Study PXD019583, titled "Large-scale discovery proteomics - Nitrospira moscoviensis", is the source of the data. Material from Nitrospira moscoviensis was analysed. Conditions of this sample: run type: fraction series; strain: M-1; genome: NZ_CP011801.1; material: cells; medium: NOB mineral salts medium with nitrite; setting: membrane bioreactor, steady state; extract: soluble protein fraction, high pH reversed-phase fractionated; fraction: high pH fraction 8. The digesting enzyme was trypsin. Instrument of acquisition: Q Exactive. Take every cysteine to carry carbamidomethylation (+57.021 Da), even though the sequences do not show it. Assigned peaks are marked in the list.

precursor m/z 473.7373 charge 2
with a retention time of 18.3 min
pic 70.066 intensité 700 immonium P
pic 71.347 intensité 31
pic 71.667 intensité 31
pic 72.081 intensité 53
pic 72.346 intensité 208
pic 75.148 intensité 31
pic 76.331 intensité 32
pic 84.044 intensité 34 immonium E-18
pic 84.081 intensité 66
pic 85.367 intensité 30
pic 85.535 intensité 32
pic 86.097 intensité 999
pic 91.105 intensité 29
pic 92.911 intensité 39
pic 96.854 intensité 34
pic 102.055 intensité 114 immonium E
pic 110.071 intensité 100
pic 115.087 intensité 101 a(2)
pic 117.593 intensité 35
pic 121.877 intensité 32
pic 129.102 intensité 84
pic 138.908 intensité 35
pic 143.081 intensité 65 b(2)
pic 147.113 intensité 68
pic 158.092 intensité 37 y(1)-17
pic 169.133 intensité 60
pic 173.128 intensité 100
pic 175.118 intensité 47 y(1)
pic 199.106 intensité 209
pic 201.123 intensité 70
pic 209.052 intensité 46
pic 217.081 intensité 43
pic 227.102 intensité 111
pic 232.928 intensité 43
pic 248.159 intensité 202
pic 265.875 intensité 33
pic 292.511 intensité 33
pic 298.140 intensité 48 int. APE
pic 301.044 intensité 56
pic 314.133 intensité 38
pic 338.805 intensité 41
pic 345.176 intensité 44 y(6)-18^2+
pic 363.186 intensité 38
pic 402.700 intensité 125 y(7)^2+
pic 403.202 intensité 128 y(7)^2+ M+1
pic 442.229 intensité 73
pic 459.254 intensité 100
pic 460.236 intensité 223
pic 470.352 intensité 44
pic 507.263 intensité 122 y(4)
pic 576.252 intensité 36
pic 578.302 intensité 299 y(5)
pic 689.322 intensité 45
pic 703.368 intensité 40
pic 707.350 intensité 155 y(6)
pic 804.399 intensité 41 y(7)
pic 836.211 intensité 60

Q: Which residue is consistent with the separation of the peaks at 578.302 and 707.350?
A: For a gap of 129.048, the match is glutamate (E), with residue mass 129.043.

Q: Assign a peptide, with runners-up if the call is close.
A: AAPEAFQGR
Match probability: 0.99

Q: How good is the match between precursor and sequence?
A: That is an error of -7.2 ppm, since the calculated m/z is 473.7407.

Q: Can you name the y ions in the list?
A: y1, y4, y5, y6 and y7.

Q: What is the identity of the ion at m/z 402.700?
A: m/z 402.700 is due to y(7)^2+, that is, the last 7 residues (PEAFQGR), charge 2+.

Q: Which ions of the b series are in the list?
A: b2.